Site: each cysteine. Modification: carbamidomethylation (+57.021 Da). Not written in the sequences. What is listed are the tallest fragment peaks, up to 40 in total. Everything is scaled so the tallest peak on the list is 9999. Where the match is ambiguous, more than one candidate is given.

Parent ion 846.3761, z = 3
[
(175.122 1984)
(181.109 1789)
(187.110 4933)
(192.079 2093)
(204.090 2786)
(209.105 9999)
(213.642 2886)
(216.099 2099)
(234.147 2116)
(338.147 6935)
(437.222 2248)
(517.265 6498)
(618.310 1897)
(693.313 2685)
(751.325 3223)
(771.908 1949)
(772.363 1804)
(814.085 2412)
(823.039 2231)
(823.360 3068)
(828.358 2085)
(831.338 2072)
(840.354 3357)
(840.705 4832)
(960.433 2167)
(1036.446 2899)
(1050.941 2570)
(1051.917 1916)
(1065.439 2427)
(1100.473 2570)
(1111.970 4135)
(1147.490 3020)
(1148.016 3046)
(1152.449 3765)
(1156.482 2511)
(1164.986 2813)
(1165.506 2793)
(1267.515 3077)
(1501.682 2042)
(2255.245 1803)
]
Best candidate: AHEVGHNFGSPHDSGTECTPGESK, probability 0.90
Modifications: only the fixed ones
Matched intensity: 49%
Bond coverage: 10 of 23
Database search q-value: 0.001
From protein: Disintegrin and metalloproteinase domain-containing protein 10 (ADAM10, O14672)
Location: 382-405
Organism: Homo sapiens
Neutral mass: 2536.106 Da
Order taken from the database: A1-H2, G5-S10, P11-H12, G15-C18, P20-E22, S23-K24
Peak annotations:
[
(175.122 1984) "none"
(181.109 1789) "a2+"
(187.110 4933) "none"
(192.079 2093) "none"
(204.090 2786) "none"
(209.105 9999) "b2+"
(213.642 2886) "none"
(216.099 2099) "none"
(234.147 2116) "y2+"
(338.147 6935) "b3+"
(437.222 2248) "b4+"
(517.265 6498) "y5+"
(618.310 1897) "y6+"
(693.313 2685) "b13++"
(751.325 3223) "y14++"
(771.908 1949) "none"
(772.363 1804) "none"
(814.085 2412) "none"
(823.039 2231) "none"
(823.360 3068) "none"
(828.358 2085) "none"
(831.338 2072) "none"
(840.354 3357) "precursor-H2O+++"
(840.705 4832) "none"
(960.433 2167) "none"
(1036.446 2899) "b10+"
(1050.941 2570) "y20++"
(1051.917 1916) "none"
(1065.439 2427) "y10+"
(1100.473 2570) "y21++"
(1111.970 4135) "none"
(1147.490 3020) "none"
(1148.016 3046) "none"
(1152.449 3765) "none"
(1156.482 2511) "y22-NH3++"
(1164.986 2813) "y22++"
(1165.506 2793) "none"
(1267.515 3077) "y12+"
(1501.682 2042) "none"
(2255.245 1803) "none"
]

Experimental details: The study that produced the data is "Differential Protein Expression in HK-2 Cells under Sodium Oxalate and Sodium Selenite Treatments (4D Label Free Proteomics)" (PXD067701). Sample organism: Homo sapiens. Proteins were digested with trypsin. MS2 spectra: HCD, acquired on Q Exactive.